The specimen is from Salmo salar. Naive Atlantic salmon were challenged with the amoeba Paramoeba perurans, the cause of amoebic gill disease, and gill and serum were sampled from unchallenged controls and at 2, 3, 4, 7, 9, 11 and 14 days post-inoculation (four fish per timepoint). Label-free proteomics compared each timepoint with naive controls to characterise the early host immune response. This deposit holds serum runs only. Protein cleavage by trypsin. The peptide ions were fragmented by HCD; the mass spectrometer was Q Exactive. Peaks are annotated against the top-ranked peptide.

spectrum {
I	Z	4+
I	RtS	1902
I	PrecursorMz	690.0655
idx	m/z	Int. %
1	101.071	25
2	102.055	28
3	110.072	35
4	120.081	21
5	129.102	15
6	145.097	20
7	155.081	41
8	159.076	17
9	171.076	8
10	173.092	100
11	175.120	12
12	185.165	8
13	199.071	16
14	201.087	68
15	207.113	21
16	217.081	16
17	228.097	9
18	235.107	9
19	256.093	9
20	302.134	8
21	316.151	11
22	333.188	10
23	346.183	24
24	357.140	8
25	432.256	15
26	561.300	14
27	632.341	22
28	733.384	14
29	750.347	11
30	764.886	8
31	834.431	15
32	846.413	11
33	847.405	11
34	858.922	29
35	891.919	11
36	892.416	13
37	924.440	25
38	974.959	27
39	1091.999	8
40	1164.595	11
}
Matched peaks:
* 175.120 = y(1)
* 333.188 = y(3)
* 432.256 = y(4)
* 561.300 = y(5)
* 632.341 = y(6)
* 733.384 = y(7)
* 834.431 = y(8)
* 1164.595 = y(11)
* 764.886 = y(14)(2+)
* 858.922 = y(16)(2+)
* 924.440 = y(17)(2+)
* 974.959 = y(18)(2+)
* 1091.999 = y(20)(2+)
* 201.087 = b(2)
* 302.134 = b(3)
* 173.092 = a(2)
* 159.076 = int. TG
* 199.071 = int. SE-H2O
* 207.113 = int. SF-CO
* 217.081 = int. SE
* 235.107 = int. SF
* 316.151 = int. LSD
* 102.055 = imm. E
* 110.072 = imm. H
* 120.081 = imm. F
Top hit: AETGSESFTMGMNHLSDKTTAEVTGR (prob. 99%)
Mass error: -1.9 ppm | Matched intensity: 71% | Cleavages seen: 15 of 25 | From protein: Cystein proteinase inhibitor protein salarin (salarin, Q70SU8) | Protein positions: 235-260 | Species: Salmo salar | Measured neutral mass: 2756.233 Da | Stretches of unproven order: A1-E2, G4-E6, S7-F8, G11-M12, N13-L15, S16-K18, T24-G25